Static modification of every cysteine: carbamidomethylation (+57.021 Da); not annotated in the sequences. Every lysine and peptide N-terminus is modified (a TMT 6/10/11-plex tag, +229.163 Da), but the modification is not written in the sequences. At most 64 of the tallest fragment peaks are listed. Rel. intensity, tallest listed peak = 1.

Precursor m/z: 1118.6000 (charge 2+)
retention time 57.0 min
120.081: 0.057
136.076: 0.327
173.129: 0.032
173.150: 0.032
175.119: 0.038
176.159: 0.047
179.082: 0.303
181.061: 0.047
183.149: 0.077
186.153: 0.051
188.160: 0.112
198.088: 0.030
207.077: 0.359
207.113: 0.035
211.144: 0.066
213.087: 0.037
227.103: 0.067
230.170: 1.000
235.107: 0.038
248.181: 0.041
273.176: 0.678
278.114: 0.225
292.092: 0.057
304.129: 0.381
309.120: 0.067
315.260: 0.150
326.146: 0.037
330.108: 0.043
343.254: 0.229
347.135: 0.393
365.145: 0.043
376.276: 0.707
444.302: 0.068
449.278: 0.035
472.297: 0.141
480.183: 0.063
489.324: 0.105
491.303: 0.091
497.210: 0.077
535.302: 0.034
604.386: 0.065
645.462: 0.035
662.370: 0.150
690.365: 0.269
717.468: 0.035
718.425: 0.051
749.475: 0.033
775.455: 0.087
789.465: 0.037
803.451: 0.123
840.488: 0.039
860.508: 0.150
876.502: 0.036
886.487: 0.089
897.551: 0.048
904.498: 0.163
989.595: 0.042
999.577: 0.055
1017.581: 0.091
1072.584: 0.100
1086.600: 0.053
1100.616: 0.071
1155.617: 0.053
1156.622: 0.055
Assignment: LEW[Dioxidation]LTLM[Oxidation]PDAANLDK
Assignment confidence: fairly high, 90%
Modified residues: dioxidation on W3 and oxidation on M7; Monoisotopic mass: 2235.1863 Da; Mass error: -0.4 ppm; Bonds covered: 13 of 14; Source protein: Extended synaptotagmin-2 (Esyt2, Q3TZZ7); Protein positions: 427-441; Order taken from the database: P8-D9
Peak identities: y1 at 376.276, y2 at 491.303, y3 at 604.386, y4 at 718.425, y5 at 789.465, y6 at 860.508, y8 at 1072.584, b1 at 343.254, b2 at 472.297, b3 at 690.365, b4 at 803.451, b5 at 904.498, b6 at 1017.581, y9-CH4SO at 1155.617, b5-H2O at 886.487, b6-H2O at 999.577, b7-CH4SO at 1100.616, a1 at 315.260, a2 at 444.302, a3 at 662.370, a4 at 775.455, a5 at 876.502, precursor-CH4SO^2+ at 1086.600, whole tag at 230.170, y9-CH4SO isotope at 1156.622

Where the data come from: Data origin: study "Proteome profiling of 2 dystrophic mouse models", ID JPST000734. The sample is from Mus musculus. Recorded for this sample: strain: C57BL/6 background; material: tibialis anterior muscle; health: mixed: healthy and Duchenne muscular dystrophy models; time: 80 weeks of age; multiplexed genotypes: wild type, mdx, mdx52 (3 mice each); fraction: IEF fraction 19. Proteolysis: trypsin. The measurements used Q Exactive as the mass spectrometer and HCD for fragmentation.